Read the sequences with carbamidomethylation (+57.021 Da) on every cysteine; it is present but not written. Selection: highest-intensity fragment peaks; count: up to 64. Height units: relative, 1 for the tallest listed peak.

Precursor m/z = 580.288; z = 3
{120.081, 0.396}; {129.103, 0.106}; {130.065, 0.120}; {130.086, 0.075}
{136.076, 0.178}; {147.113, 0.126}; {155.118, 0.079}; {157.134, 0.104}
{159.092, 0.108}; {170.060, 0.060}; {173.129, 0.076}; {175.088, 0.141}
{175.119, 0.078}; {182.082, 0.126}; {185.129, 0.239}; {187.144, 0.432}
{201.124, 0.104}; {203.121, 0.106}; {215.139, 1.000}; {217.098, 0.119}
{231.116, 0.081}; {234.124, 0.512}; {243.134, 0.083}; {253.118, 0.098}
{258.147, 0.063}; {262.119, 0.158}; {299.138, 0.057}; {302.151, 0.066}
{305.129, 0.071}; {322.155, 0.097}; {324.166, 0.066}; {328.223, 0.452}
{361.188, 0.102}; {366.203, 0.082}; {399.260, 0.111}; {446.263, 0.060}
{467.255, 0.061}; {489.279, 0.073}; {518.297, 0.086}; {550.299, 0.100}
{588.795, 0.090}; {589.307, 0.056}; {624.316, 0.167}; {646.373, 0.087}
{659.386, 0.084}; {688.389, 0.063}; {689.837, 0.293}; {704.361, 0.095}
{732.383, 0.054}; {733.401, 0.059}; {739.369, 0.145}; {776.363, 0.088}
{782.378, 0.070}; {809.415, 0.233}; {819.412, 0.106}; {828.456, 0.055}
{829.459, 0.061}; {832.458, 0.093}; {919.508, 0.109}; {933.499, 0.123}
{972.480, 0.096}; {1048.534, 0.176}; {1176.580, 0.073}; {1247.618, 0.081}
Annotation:
- 147.11: y1 +K
- 832.46: y7
- 933.50: y8 +T
- 467.26: y8 2+
- 1048.53: y9 +D
- 1176.58: y10 +Q
- 588.80: y10 2+
- 1247.62: y11 +A
- 624.32: y11 2+
- 689.84: y12 2+ +M
- 739.37: y13 2+ +V
- 262.12: b2 +NF
- 361.19: b3 +V
- 129.10: y1-H2O
- 130.09: y1-NH3
- 258.15: y2-H2O
- 234.12: a2
- 302.15: internal VMA
- 120.08: imm. F
ID: NFVMAQDTADRLTEK
Assignment confidence: secure
Cleavages seen: 8 of 14 | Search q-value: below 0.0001 | Precursor neutral mass: 1737.842 Da
Probable co-eluting peptide: VSHVSTGGGASLELLEGK (3+), giving b3 324.17, y4 446.26, y6 688.39, b9 782.38

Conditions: Proteolysis: trypsin. The method of fragmentation was HCD.